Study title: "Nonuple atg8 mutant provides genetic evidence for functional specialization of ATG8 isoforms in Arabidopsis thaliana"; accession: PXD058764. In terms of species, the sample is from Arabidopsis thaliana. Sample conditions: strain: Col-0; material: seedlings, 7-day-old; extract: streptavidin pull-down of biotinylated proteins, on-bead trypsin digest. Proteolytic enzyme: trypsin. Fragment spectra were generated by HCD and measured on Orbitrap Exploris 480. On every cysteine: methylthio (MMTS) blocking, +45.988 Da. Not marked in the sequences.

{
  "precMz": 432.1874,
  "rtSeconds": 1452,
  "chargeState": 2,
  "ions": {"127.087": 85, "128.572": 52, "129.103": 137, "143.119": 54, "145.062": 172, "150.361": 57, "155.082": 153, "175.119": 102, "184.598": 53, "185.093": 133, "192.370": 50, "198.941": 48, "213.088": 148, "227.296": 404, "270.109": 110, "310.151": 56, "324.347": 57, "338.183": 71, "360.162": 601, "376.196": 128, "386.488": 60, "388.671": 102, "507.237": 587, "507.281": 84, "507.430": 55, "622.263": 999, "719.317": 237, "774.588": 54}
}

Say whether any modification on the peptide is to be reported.
No, there is none to report.

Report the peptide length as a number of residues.
8 amino acid residues.

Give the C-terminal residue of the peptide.
Arginine, symbol R.

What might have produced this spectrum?
- SGPDMNSR | secure

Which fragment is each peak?
mz,ion
127.087,int. GP-CO
145.062,b2
155.082,int. GP
175.119,y1
185.093,int. PD-CO
213.088,int. PD
270.109,int. GPD
360.162,y6++
376.196,y3
388.671,y7++
507.237,y4
622.263,y5
719.317,y6

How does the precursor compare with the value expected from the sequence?
The calculated value is m/z 432.1874, and the resulting error is -0.1 ppm.

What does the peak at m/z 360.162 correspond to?
The signal at m/z 360.162 corresponds to y6++, namely the last 6 residues (PDMNSR), charge 2+.

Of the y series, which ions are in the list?
y1, y3, y4, y5, y6 and y7.